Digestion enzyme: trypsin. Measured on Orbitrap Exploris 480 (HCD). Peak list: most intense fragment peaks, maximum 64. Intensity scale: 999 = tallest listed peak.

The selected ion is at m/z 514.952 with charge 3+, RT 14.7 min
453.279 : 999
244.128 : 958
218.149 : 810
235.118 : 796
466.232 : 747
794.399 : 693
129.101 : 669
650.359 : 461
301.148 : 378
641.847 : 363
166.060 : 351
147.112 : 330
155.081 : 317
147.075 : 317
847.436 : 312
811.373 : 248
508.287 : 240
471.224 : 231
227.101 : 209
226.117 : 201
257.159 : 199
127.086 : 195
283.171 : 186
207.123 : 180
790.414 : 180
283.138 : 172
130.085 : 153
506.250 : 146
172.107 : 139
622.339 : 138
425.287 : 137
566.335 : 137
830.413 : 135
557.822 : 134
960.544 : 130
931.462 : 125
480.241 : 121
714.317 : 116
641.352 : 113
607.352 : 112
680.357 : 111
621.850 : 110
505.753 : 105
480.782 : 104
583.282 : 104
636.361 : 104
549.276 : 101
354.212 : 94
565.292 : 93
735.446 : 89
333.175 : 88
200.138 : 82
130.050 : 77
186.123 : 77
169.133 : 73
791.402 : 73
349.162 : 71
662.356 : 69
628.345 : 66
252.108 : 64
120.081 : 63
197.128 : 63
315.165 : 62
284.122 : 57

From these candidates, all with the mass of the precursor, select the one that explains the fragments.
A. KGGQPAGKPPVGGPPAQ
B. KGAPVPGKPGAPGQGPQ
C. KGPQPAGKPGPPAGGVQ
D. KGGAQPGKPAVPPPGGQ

Best fit: B
Matching the b and y ions to the spectrum gives 3 for A, 14 for B, 4 for C and 2 for D.

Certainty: confident
Peak identities: 120.081 (b3-H2O 2+), 130.050 (y1-NH3), 147.075 (y1), 186.123 (b2), 226.117 (y2-H2O), 227.101 (y2-NH3), 244.128 (y2), 257.159 (b3), 283.138 (y3-H2O), 284.122 (y3-NH3), 301.148 (y3), 354.212 (b4), 425.287 (a5), 453.279 (b5), 480.782 (b11 2+), 508.287 (int(PGKPGA)), 557.822 (b13 2+), 583.282 (y6), 607.352 (b7), 621.850 (b14 2+), 641.352 (b15-H2O 2+), 641.847 (b15-NH3 2+), 650.359 (b15 2+), 735.446 (b8)